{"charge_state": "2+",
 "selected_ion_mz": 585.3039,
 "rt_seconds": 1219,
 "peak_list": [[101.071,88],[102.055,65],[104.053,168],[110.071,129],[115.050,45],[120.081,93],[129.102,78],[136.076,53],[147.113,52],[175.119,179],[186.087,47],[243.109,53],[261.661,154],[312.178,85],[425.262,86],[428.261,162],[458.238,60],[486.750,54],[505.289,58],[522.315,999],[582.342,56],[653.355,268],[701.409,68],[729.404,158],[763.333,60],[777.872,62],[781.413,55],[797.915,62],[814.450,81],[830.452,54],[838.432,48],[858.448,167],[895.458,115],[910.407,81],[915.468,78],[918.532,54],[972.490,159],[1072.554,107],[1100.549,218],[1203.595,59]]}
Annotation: 147.113: y1, 186.087: b2, 763.333: b6, 910.407: b7, 129.102: y1-18, 838.432: y6-17, 102.055: imm E, 120.081: imm F, 136.076: imm Y
Possible sequences:
1. NAERYEFLK 90%
PTMs: none
Mass error: +4.8 ppm
Intensity explained: 12%
Bond coverage: 4 of 8
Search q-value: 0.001
Taxon: Akkermansia muciniphila
Neutral mass: 1168.593 Da

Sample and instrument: In terms of species, the sample is from Akkermansia muciniphila ATCC BAA-835. Cell pellets lysed by sonication in Tris buffer, proteins reduced, alkylated and trypsin digested; peptides analysed by nanoLC-MS/MS on an nLC1000 with an Orbitrap Exploris 480. Recorded for this sample: strain: MucT (ATCC BAA-835); material: cells; medium: basal medium; treatment: vehicle control; time: 21 h. The proteins had been digested by trypsin. Measured on Orbitrap Exploris 480 (HCD).